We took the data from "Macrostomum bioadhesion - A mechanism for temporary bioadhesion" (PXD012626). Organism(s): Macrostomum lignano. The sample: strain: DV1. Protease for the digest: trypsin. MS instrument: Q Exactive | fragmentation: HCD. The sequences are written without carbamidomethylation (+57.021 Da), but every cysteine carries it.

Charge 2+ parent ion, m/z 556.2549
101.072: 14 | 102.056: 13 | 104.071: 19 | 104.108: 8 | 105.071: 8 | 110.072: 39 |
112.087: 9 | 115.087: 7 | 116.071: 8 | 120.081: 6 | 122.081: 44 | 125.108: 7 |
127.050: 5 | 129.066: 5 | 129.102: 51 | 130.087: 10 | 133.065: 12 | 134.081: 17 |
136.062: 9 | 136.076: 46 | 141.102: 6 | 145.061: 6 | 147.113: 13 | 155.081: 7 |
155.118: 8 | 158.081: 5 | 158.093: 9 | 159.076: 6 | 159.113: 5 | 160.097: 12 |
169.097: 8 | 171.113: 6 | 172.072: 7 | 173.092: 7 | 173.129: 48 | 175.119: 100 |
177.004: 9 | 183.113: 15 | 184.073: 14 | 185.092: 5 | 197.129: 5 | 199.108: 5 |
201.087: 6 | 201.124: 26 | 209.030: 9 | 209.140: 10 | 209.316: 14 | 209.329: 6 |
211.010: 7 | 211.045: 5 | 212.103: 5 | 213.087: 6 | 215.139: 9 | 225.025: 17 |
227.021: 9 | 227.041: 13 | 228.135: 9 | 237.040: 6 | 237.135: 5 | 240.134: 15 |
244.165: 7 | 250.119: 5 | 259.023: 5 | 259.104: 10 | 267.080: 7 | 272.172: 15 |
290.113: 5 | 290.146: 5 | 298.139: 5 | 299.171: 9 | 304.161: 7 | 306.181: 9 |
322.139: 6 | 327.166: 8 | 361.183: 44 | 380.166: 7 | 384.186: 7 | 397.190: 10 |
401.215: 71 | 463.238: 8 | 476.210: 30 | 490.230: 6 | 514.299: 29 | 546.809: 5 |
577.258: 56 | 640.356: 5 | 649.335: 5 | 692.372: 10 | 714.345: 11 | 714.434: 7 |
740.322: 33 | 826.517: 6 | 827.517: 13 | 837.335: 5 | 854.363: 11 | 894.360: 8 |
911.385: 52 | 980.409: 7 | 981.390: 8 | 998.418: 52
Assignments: y1+ +R = 175.119 | y2+ +D = 290.146 | y3+ +A = 361.183 | y4+ +D = 476.210 | y5+ +T = 577.258 | y6+ +Y = 740.322 | y7+ +N = 854.363 | y8+ +G = 911.385 | y9+ +S = 998.418 | b2+ +LS = 201.124 | y1-NH3+ = 158.093 | y7-NH3+ = 837.335 | y8-NH3+ = 894.360 | y9-H2O+ = 980.409 | y9-NH3+ = 981.390 | b2-H2O+ = 183.113 | b3-H2O+ = 240.134 | a2+ = 173.129 | internal SGN = 259.104 | immonium R-NH3 = 112.087 | immonium Y = 136.076
Putative IDs:
1. LSGNYTDADR, 0.99
Modifications: none
Molecular formula: C45H70N14O19
Theoretical neutral mass: 1110.4942 Da
Precursor error: +1.0 ppm
Share of listed intensity explained: 41%
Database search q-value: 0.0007
Observed mass: 1110.495 Da
Order not fixed by the main ion series: none